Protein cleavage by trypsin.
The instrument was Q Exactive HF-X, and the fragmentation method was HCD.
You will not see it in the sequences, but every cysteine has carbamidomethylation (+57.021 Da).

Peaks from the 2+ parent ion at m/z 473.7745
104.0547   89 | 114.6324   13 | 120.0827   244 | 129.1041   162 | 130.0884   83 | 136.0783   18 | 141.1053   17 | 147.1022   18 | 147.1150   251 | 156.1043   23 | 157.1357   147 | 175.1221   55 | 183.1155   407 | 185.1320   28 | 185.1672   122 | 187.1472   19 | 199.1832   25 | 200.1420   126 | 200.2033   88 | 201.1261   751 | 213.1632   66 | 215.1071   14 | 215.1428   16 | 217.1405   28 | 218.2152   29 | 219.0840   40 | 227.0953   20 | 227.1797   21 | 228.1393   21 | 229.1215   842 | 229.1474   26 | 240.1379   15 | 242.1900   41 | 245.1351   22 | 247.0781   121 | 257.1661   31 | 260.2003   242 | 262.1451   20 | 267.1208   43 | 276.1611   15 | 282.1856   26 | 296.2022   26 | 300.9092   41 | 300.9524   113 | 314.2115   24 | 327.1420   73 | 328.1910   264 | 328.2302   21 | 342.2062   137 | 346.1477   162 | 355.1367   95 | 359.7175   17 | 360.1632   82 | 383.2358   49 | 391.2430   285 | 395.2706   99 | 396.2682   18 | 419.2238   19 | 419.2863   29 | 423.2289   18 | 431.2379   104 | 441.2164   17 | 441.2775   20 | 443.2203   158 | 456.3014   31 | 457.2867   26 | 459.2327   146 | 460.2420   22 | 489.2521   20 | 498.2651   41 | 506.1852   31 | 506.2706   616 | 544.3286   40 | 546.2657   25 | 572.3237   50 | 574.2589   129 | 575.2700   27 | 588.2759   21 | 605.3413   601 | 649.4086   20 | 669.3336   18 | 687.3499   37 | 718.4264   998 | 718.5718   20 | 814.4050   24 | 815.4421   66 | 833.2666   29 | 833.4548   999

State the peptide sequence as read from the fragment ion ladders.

From precursor m/z 473.7745 and charge 2+, the neutral mass comes to 945.534 Da.

y series, C-terminal residue first, counted from water plus a proton (19.018):
y1 147.1150: +128.0972 = K
y2 260.2003: +113.0853 = L/I
y3 391.2430: +131.0427 = M
y4 506.2706: +115.0276 = D
y5 605.3413: +99.0707 = V
y6 718.4264: +113.0851 = L/I
y7 833.4548: +115.0284 = D
Going from the last y ion to the whole peptide (MH+): 113.09 = L/I

Reading from the N-terminal end, the b series starts at a proton (1.007):
b2 229.1215: +228.1142 = a gap that may be D + L/I, or E + V (this step gives no order)
b3 342.2062: +113.0847 = L/I
b4 441.2775: +99.0713 = V
b6 687.3499: +246.0724 = a gap that may be D + M (this step gives no order)
Whole peptide (MH+, less water) minus the last b ion: 241.18 = a gap that may be K + L/I (this step gives no order)

The matched peptide is LDLVDMLK, calculated mass 945.521 Da. Telling L from I takes more than these masses.

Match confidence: very high
Fragment assignments: 147.1150: y1, 260.2003: y2, 391.2430: y3, 506.2706: y4, 605.3413: y5, 718.4264: y6, 359.7175: y6²⁺, 833.4548: y7, 229.1215: b2, 342.2062: b3, 441.2775: b4, 687.3499: b6, 129.1041: y1-H2O, 130.0884: y1-NH3, 242.1900: y2-H2O, 815.4421: y7-H2O, 669.3336: b6-H2O, 201.1261: a2, 314.2115: a3, 185.1672: int LV-CO, 213.1632: int LV, 215.1071: int VD, 217.1405: int ML-CO, 219.0840: int DM-CO, 245.1351: int ML, 247.0781: int DM, 328.1910: int DLV, 346.1477: int VDM, 360.1632: int DML, 443.2203: int DLVD, 459.2327: int LVDM, 104.0547: imm M